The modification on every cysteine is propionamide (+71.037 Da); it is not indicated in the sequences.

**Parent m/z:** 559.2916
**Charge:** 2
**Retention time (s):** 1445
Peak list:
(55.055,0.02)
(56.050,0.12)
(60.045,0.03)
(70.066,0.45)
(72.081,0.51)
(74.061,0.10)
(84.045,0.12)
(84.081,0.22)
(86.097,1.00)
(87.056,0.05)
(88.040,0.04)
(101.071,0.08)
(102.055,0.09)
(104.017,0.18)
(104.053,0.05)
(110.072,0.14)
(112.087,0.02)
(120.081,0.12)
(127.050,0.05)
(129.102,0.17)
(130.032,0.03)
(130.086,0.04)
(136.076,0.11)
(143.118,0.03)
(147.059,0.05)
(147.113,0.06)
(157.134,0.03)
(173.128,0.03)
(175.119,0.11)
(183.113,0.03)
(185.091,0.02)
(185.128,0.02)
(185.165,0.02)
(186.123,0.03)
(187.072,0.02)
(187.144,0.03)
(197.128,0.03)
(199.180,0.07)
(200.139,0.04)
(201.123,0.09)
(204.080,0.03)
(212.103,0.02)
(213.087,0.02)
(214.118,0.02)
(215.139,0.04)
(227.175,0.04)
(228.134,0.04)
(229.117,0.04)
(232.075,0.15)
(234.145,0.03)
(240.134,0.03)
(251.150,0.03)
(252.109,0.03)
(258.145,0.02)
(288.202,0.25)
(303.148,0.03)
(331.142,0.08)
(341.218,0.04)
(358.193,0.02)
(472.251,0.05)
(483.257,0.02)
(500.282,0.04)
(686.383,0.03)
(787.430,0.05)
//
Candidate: CGVTSVPDIR (0.99)
Mods: only the fixed ones
Precursor mass error: +8.0 ppm
Bonds covered: 6 of 9
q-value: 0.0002
Species: Homo sapiens
Peak identities:
m/z 175.119: y1
m/z 288.202: y2
m/z 500.282: y4
m/z 686.383: y6
m/z 787.430: y7
m/z 232.075: b2
m/z 331.142: b3
m/z 483.257: y4-NH3
m/z 147.059: a1
m/z 204.080: a2
m/z 303.148: a3
m/z 173.128: VT-CO internal
m/z 183.113: VT-H2O internal
m/z 185.091: PD-CO internal
m/z 197.128: VP internal
m/z 201.123: VT internal
m/z 213.087: PD internal
m/z 229.117: DI internal
m/z 240.134: GVT-H2O internal
m/z 258.145: GVT internal
m/z 60.045: Imm-S
m/z 70.066: Imm-P
m/z 72.081: Imm-V
m/z 74.061: Imm-T
m/z 86.097: Imm-L/I
m/z 88.040: Imm-D
m/z 112.087: Imm-R-NH3

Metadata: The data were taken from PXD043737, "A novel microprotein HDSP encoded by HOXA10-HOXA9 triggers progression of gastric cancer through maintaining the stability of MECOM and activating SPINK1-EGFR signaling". The material is from Homo sapiens. Enzyme used for proteolysis: trypsin. Fragment spectra were generated by HCD and measured on Q Exactive HF.